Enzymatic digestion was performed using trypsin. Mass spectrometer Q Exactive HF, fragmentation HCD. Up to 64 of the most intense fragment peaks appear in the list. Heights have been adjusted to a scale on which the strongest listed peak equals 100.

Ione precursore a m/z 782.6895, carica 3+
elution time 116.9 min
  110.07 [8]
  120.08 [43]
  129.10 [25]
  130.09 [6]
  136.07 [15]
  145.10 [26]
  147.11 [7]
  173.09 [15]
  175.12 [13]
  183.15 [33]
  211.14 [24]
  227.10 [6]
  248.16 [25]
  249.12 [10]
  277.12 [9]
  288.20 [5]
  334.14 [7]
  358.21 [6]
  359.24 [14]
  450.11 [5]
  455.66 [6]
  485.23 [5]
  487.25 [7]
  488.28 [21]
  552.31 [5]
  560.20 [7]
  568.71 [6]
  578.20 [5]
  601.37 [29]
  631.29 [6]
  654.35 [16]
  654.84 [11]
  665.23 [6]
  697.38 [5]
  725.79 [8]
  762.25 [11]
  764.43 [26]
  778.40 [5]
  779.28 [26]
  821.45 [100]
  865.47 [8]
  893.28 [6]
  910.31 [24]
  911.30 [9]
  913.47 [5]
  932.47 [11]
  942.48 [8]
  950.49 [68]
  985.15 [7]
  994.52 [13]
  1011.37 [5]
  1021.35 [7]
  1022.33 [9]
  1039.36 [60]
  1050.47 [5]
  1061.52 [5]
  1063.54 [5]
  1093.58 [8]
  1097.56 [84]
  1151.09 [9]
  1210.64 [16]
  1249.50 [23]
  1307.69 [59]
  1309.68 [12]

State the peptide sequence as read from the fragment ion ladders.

The precursor m/z of 782.6895 at charge 3+ translates to a neutral mass of 2345.047 Da.

y series, reading in from the C-terminus, initial value water plus a proton (19.018):
y1 175.12: +156.10 = R
y2 288.20: +113.08 = L/I
y3 359.24: +71.04 = A
y4 488.28: +129.04 = E
y5 601.37: +113.09 = L/I
y6 764.43: +163.06 = Y
y7 821.45: +57.02 = G
y8 950.49: +129.04 = E
y9 1097.56: +147.07 = F
y10 1210.64: +113.08 = L/I
y11 1307.69: +97.05 = P
What remains between the final y ion and the whole peptide (MH+)? 1038.36 = a stretch of undetermined residues

b ions: N-terminus first, starting mass one proton (1.007):
b 578.20: +577.19 = a stretch of undetermined residues
b 665.23: +87.03 = S
b 779.28: +114.05 = N
b 910.31: +131.03 = M
b 1039.36: +129.05 = E
b 1249.50: +210.14 = possibly L/I + P

The steps fix [577.19]SNMEPLFEGYLEALR, where a mass stands for residues that they leave open. L is written for L/I.

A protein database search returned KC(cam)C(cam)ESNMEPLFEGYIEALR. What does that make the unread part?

Gap 577.19 -> KC(cam)C(cam)E (577.199)
The peptide's calculated mass is 2345.049 Da.

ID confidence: confident
Ions assigned: y1 (175.12), y2 (288.20), y3 (359.24), y4 (488.28), y5 (601.37), y6 (764.43), y7 (821.45), y8 (950.49), y9 (1097.56), y10 (1210.64), y11 (1307.69), y11(2+) (654.35), b4 (578.20), b5 (665.23), b6 (779.28), b7 (910.31), b7(2+) (455.66), b8 (1039.36), b9(2+) (568.71), b10 (1249.50), y8-H2O (932.47), b4-H2O (560.20), b6-NH3 (762.25), b8-H2O (1021.35), b8-NH3 (1022.33), a8 (1011.37), int(PL-CO) (183.15), int(PL) (211.14), int(EP) (227.10), int(FE-CO) (249.12), int(FE) (277.12), int(FEG) (334.14), int(PLF) (358.21), int(C(cam)C(cam)E) (450.11), int(EPLF) (487.25), F immonium (120.08), Y immonium (136.07)